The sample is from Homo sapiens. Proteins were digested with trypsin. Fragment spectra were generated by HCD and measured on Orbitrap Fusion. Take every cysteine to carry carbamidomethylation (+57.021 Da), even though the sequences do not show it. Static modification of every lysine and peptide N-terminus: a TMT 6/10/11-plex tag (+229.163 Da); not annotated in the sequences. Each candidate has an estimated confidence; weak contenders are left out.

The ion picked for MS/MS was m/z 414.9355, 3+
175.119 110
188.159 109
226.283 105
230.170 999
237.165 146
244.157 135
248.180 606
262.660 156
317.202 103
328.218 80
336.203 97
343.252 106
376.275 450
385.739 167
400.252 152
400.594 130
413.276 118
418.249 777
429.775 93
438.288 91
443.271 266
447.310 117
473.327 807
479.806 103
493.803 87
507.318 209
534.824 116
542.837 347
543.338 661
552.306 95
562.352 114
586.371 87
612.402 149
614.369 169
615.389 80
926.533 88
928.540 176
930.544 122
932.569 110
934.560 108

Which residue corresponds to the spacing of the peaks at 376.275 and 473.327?
It works out to 97.052, which fits proline (P) (residue mass 97.053).

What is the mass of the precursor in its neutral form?
1241.785 Da. Working: subtract the proton mass 1.00728 from the m/z, then multiply by 3.

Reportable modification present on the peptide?
No, there is none to report.

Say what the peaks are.
230.17 -> whole tag | 237.17 -> y2++ | 317.20 -> b1 | 376.28 -> y1 | 385.74 -> b5++ | 413.28 -> y5++ | 418.25 -> b2 | 473.33 -> y2 | 586.37 -> a4 | 612.40 -> y3-NH3 | 614.37 -> b4

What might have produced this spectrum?
STPVRPK (confidence 0.99)

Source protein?
Inactive tyrosine-protein kinase PEAK1 (PEAK1, Q9H792), residues 812 to 818.

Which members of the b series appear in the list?
b1, b2, b4 and b5.

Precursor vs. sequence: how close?
Error in ppm: -1.2 (calculated m/z 414.9360).

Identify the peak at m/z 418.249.
Assignment for m/z 418.249: b2, i.e. the first 2 residues (ST), charge 1+.